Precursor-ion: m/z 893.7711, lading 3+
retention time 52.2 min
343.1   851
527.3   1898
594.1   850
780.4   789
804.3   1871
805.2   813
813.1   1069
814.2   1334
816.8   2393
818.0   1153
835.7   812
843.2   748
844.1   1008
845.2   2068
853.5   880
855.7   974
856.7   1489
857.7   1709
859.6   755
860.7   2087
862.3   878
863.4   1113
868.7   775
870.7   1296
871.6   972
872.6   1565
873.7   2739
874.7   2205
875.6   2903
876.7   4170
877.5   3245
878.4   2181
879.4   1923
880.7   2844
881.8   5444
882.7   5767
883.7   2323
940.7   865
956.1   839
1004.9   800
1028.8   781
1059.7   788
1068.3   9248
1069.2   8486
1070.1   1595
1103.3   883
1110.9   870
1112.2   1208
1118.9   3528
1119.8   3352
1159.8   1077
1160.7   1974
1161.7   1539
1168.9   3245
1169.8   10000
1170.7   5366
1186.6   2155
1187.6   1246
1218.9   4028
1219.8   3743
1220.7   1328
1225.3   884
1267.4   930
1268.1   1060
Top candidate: DQVTTPQVVNHVNSNNQAQQMAQK
Confidence: 90%
Mods: none | Bonds covered: 7 of 23 | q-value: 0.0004
Fragment assignments:
343.1  b3
527.3  b5-H2O
804.3  y7
805.2  y7 iso1
856.7  y15++
1068.3  y19++
1118.9  y20++
1160.7  y10 or y21-NH3++
1168.9  y21++
1218.9  y22++
1267.4  b23++

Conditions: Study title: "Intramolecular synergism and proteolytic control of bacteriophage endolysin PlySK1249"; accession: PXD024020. Species in the dataset: Streptococcus agalactiae FSL S3-026 and Streptococcus dysgalactiae subsp. equisimilis SK1249. The study examines how the multidomain architecture of the Streptococcus dysgalactiae phage endolysin PlySK1249 (amidase, LysM binding and CHAP endopeptidase domains) contributes to lysis and how host cell wall proteases cleave it. LC-MS/MS was used for three purposes: peptidoglycan digests from the full enzyme and truncated constructs, gel bands of proteolysed endolysin, and size-exclusion fractions of a cell wall protein extract, to identify the proteases. Cleavage enzyme: trypsin. Fragment masses are of low resolution, good to about 0.5 m/z.